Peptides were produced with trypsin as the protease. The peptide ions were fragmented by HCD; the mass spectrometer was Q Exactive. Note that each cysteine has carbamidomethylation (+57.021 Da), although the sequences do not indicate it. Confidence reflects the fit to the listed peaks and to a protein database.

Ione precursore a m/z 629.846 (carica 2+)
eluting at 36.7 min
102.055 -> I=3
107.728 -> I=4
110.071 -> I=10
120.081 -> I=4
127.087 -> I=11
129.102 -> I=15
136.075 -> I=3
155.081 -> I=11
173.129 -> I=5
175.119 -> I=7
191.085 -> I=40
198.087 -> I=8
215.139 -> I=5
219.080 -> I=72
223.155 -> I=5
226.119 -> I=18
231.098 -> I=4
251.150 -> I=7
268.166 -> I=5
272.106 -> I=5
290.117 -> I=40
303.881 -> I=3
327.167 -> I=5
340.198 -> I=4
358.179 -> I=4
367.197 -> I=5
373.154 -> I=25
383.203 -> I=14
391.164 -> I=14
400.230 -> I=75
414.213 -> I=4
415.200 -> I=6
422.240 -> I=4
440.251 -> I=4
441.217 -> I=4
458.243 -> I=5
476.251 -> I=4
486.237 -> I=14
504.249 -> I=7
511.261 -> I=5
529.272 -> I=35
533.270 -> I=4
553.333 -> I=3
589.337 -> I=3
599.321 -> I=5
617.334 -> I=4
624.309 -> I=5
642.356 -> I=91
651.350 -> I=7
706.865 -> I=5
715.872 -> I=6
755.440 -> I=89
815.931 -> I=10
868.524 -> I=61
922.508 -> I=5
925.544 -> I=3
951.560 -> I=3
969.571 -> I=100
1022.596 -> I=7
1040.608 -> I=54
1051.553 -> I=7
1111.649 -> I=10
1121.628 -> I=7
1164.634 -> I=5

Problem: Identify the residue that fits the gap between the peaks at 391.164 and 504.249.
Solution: A gap of 113.085 fits leucine or isoleucine (L/I), residue mass 113.084.

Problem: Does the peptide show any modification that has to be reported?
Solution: Yes. Reportable: oxidation on M1.

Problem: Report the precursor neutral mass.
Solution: Computed: 1257.677 Da. Method: (m/z − 1.00728) × 2.

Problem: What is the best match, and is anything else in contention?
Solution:
- M(ox)AATLILEPAGR	0.99

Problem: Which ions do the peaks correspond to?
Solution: y1 175.12, y4 400.23, y5 529.27, y6 642.36, y7 755.44, y8 868.52, y9 969.57, y10 1040.61, y11 1111.65, b2 219.08, b3 290.12, b4 391.16, b5 504.25, b6 617.33, y4-NH3 383.20, y5-H2O 511.26, y9-H2O 951.56, y10-H2O 1022.60, b2-CH4SO 155.08, b3-CH4SO 226.12, b3-H2O 272.11, b4-CH4SO 327.17, b4-H2O 373.15, b5-CH4SO 440.25, b5-H2O 486.24, b6-CH4SO 553.33, b6-H2O 599.32, a2 191.09, a5 476.25, a6 589.34, int(TL) 215.14, immonium E 102.06

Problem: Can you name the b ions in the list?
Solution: b2, b3, b4, b5 and b6.

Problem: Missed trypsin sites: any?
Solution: None were missed.

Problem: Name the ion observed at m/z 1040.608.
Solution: m/z 1040.608 is labelled y10, which refers to the last 10 residues (ATLILEPAGR), charge 1+.